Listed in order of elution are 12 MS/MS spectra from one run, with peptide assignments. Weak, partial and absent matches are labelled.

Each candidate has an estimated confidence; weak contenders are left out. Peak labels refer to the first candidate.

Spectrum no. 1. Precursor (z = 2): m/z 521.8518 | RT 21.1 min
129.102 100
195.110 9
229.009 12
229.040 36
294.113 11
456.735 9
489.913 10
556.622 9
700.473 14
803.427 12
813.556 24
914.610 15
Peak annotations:
* 700.473 = y6+
* 813.556 = y7+ +L
* 914.610 = y8+ +T
* 129.102 = y1-H2O+
Match: KTLVVKVQK - 90%

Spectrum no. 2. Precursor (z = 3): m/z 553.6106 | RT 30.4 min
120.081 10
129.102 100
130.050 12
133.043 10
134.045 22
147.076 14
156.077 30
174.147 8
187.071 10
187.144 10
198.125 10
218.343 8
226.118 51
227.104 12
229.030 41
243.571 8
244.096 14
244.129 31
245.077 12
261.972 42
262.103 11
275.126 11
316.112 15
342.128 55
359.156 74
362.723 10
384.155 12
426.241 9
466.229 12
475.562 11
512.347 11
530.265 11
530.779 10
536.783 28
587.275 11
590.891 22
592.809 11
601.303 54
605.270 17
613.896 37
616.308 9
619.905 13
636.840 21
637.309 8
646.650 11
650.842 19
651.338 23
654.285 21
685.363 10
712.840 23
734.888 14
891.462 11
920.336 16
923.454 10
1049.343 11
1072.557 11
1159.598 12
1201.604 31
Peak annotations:
* 134.045 = y1+ +D
* 262.103 = y2+ +Q
* 359.156 = y3+ +P
* 587.275 = y5+ +EV
* 129.102 = b2++ +KK
* 512.347 = b5+ +AAL
* 1072.557 = b11+
* 536.783 = b11++
* 1201.604 = b12+ +E
* 601.303 = b12++
* 650.842 = b13++ +V
* 244.096 = y2-H2O+
* 245.077 = y2-NH3+
* 342.128 = y3-NH3+
* 316.112 = int EGE
* 651.338 = b13++ isotope
Match: KKAALSASEGEEVPQD - 90%

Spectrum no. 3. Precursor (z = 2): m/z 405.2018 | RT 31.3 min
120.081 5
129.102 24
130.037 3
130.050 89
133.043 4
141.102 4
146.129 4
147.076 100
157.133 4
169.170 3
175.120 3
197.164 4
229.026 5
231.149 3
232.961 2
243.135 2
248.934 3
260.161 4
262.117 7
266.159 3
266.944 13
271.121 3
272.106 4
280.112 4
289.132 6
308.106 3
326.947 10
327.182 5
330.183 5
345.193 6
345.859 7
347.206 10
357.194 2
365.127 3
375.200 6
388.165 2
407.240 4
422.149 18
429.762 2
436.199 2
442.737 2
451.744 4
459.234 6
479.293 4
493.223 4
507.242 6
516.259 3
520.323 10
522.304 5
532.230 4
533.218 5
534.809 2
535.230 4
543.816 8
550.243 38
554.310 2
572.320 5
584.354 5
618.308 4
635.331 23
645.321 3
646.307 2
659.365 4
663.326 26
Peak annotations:
* 147.076 = y1+ +Q
* 260.161 = y2+ +L
* 289.132 = b2+ +KC(+57.02)
* 436.199 = b3+ +F
* 493.223 = b4+ +G
* 550.243 = b5+ +G
* 663.326 = b6+ +L
* 130.050 = y1-NH3+
* 243.135 = y2-NH3+
* 271.121 = b2-H2O+
* 272.106 = b2-NH3+
* 532.230 = b5-H2O+
* 533.218 = b5-NH3+
* 645.321 = b6-H2O+
* 635.331 = a6+
* 262.117 = int FGG
* 280.112 = int C(+57.02)F-CO
* 308.106 = int C(+57.02)F
* 365.127 = int C(+57.02)FG
* 375.200 = int FGGL
* 422.149 = int C(+57.02)FGG
* 120.081 = imm. F
* 133.043 = imm. C(cam)
Match: KC(+57.02)FGGLQ - 99%

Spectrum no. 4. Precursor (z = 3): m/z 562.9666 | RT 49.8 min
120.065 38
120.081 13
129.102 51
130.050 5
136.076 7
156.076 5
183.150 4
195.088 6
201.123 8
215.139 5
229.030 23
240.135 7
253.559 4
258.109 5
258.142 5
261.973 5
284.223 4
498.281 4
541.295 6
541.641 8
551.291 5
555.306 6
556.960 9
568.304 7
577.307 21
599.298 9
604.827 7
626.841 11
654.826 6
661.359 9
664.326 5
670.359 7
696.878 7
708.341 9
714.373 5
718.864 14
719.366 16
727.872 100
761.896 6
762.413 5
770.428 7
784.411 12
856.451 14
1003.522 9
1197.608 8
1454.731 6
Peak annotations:
* 120.065 = y1+ +T
* 258.142 = b2+ +KE
* 599.298 = b5+ +GHF
* 577.307 = b10++
* 626.841 = b11++ +V
* 670.359 = b12++ +S
* 1454.731 = b13+ +D
* 727.872 = b13++
* 784.411 = b14++ +L
* 215.139 = y2-H2O+
* 240.135 = b2-H2O+
* 568.304 = b10-H2O++
* 661.359 = b12-H2O++
* 718.864 = b13-H2O++
* 556.960 = prec-H2O+++
* 195.088 = int GH
* 201.123 = int VT
* 120.081 = imm. F
* 719.366 = b13-H2O++ isotope
Match: KEGHFPRVTTVSDLT - 99%

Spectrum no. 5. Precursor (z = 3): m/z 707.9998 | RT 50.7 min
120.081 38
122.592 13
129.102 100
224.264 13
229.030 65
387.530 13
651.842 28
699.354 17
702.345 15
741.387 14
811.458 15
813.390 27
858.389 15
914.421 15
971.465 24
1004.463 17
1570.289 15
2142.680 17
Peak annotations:
* 813.390 = y7+
* 914.421 = y8+ +T
* 971.465 = y9+ +G
* 1004.463 = b9+
* 120.081 = imm. F
Match: KLSLC(+57.02)GEESFGTGSDHIRE - 60% / something else - 40%

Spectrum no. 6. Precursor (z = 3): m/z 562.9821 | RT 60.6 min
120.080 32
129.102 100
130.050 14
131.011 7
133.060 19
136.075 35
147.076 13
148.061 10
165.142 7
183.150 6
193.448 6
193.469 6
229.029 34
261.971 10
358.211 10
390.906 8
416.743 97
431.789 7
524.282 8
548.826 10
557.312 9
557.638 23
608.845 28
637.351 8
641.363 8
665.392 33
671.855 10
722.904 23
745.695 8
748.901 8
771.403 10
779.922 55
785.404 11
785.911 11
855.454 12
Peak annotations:
* 416.743 = y7++
* 608.845 = y11++
* 665.392 = y12++ +L
* 722.904 = y13++ +D
* 779.922 = y14++ +N
* 641.363 = b6+
* 855.454 = b8+ +VD
* 358.211 = y6-H2O++
* 771.403 = y14-NH3++
* 524.282 = b5-H2O+
* 557.312 = prec-NH3+++
Match: KNDLAVVDVRIGMTR - 90%

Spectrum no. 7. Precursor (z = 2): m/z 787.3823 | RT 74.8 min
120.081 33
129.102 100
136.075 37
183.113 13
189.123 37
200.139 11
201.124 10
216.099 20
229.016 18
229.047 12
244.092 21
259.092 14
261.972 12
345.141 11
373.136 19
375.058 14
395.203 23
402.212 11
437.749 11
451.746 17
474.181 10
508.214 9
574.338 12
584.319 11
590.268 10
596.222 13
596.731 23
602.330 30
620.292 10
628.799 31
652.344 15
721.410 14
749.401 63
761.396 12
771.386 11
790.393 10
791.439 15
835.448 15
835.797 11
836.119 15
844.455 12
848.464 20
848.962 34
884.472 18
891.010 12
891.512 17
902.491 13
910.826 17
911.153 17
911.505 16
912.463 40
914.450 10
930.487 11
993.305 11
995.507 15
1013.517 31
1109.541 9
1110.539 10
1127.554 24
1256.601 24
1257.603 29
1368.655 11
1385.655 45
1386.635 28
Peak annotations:
* 189.123 = y2+ +VA
* 402.212 = b3+ +KLC(+57.02)
* 602.330 = b5+ +SL
* 749.401 = b6+ +F
* 912.463 = b7+ +Y
* 1013.517 = b8+ +T
* 1127.554 = b9+ +N
* 1256.601 = b10+ +E
* 628.799 = b10++
* 1385.655 = b11+ +E
* 584.319 = b5-H2O+
* 995.507 = b8-H2O+
* 1109.541 = b9-H2O+
* 1110.539 = b9-NH3+
* 620.292 = b10-NH3++
* 574.338 = a5+
* 721.410 = a6+
* 884.472 = a7+
* 345.141 = int TNE
* 373.136 = int NEE
* 474.181 = int TNEE
* 120.081 = imm. F
* 136.075 = imm. Y
* 1257.603 = b10+ isotope
Match: KLC(+57.02)SLFYTNEEVA - 99%

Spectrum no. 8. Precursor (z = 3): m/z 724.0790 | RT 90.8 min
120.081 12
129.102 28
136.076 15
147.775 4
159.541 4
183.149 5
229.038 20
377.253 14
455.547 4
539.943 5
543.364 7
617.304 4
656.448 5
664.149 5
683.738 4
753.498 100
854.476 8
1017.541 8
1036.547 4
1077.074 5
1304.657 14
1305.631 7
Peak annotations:
* 543.364 = y5+
* 656.448 = y6+ +I
* 753.498 = y7+ +P
* 377.253 = y7++
* 854.476 = b8+
* 1017.541 = b9+ +Y
* 617.304 = b11++ +SE
* 1304.657 = b12+ +A
* 136.076 = imm. Y
Match: KVLAQQGEYSEAIPILRAAL - 90%

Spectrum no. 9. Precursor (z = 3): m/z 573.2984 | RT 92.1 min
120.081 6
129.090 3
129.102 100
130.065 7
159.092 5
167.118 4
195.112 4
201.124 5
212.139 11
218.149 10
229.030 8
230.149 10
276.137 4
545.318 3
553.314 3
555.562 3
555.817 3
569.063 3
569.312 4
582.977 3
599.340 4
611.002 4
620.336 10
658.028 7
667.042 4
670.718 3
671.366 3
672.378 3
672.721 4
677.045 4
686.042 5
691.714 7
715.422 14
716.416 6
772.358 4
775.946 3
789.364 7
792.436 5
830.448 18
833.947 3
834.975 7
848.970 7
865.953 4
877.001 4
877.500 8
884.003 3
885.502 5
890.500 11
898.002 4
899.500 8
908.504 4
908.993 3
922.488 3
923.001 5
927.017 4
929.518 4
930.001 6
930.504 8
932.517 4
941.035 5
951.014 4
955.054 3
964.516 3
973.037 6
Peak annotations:
* 545.318 = y4+
* 715.422 = y6+ +GL
* 830.448 = y7+ +D
* 929.518 = y8+ +V
* 789.364 = b6+
* 159.092 = imm. W
Match: KIC(+57.02)SWNVDGLRAWI - 90%

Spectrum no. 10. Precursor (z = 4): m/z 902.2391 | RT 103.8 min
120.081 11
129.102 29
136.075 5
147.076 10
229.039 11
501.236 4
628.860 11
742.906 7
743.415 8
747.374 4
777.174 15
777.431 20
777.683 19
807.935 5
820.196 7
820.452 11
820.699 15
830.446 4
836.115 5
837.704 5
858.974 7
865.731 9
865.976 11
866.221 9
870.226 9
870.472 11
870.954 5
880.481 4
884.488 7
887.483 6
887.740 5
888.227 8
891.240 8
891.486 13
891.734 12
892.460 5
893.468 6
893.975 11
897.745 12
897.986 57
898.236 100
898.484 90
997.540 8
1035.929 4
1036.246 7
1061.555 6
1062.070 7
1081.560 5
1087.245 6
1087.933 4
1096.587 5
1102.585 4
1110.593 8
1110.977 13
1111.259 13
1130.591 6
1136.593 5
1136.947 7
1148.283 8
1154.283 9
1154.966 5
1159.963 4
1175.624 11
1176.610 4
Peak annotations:
* 147.076 = y1+ +Q
* 628.860 = y11++
* 742.906 = y13++ +LD
* 1035.929 = y27+++
* 820.196 = y29++++ +GD
* 1159.963 = y31+++ +AE
* 501.236 = b5+
* 1061.555 = b19++
* 1175.624 = b21++ +LD
* 836.115 = b22+++ +R
* 997.540 = b26+++
* 884.488 = y8-NH3+
* 897.745 = prec-H2O++++
* 897.986 = prec-NH3++++
* 743.415 = y13++ isotope
* 820.452 = y29++++ isotope
* 820.699 = y29++++ 2nd isotope
* 898.236 = prec-NH3++++ isotope
* 898.484 = prec-NH3++++ 2nd isotope
Match: KAEGDVAALNRRIQLVEEELDRAQERLATALQ - 60% / something else - 40%

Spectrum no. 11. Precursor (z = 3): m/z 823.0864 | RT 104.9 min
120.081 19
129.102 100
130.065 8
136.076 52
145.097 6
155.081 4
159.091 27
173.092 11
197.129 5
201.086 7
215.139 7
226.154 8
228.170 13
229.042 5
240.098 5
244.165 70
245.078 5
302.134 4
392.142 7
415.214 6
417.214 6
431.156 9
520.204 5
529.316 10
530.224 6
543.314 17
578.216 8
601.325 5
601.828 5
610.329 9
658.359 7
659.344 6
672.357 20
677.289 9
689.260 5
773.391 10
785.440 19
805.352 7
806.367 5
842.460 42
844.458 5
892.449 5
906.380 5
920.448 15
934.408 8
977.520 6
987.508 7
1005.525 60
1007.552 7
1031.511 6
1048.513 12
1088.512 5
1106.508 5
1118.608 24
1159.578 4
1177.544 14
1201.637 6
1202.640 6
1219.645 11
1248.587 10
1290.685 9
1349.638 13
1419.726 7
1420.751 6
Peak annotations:
* 244.165 = y2+ +KP
* 529.316 = y4+ +WV
* 658.359 = y5+ +E
* 773.391 = y6+ +D
* 920.448 = y7+ +F
* 1048.513 = y8+ +Q
* 1177.544 = y9+ +E
* 1248.587 = y10+ +A
* 1349.638 = y11+ +T
* 543.314 = b5+
* 672.357 = b6+ +E
* 785.440 = b7+ +L
* 842.460 = b8+ +G
* 1005.525 = b9+ +Y
* 1118.608 = b10+ +L
* 1219.645 = b11+ +T
* 610.329 = b11++
* 1290.685 = b12+ +A
* 1419.726 = b13+ +E
* 226.154 = y2-H2O+
* 987.508 = b9-H2O+
* 1201.637 = b11-H2O+
* 1202.640 = b11-NH3+
* 601.325 = b11-H2O++
* 601.828 = b11-NH3++
* 145.097 = int TA-CO
* 155.081 = int TA-H2O
* 173.092 = int TA
* 197.129 = int LT-H2O
* 201.086 = int AE
* 215.139 = int LT
* 228.170 = int VK
* 245.078 = int DE
* 302.134 = int ETA
* 392.142 = int FDE
* 431.156 = int DEW
* 520.204 = int EQFD
* 530.224 = int DEWV
* 120.081 = imm. F
* 136.076 = imm. Y
* 159.091 = imm. W
Match: KETAIELGYLTAEQFDEWVKP - 99%

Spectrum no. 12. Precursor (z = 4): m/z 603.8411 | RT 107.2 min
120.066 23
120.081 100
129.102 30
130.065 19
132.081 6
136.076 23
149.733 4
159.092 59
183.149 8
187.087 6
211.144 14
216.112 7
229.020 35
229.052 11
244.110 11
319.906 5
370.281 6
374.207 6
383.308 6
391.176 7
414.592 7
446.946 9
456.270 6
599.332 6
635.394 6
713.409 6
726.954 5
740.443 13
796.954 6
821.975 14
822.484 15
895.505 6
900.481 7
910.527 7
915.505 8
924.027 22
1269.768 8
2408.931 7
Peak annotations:
* 120.066 = y1+ +T
* 370.281 = b3+ +KLK
* 1269.768 = b11+
* 635.394 = b11++
* 456.270 = b12+++ +P
* 740.443 = b13++ +L
* 821.975 = b14++ +Y
* 895.505 = b15++ +F
* 924.027 = b16++ +G
* 915.505 = b16-NH3++
* 599.332 = prec-H2O++++
* 183.149 = int LP-CO
* 211.144 = int LP
* 216.112 = int GW-CO
* 244.110 = int GW
* 374.207 = int PLY
* 391.176 = int FGW
* 120.081 = imm. F
* 136.076 = imm. Y
* 159.092 = imm. W
* 822.484 = b14++ isotope
Match: KLKPGLEKDFLPLYFGWFLT - 90%

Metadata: The sample was sourced from Homo sapiens. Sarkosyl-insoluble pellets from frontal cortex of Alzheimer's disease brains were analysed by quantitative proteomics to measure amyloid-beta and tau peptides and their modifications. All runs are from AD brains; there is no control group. Recorded for this sample: material: frontal cortex; clinical group: Alzheimer's disease. The proteins underwent Lys-N digestion. Note that the data were acquired on Orbitrap Eclipse with HCD fragmentation.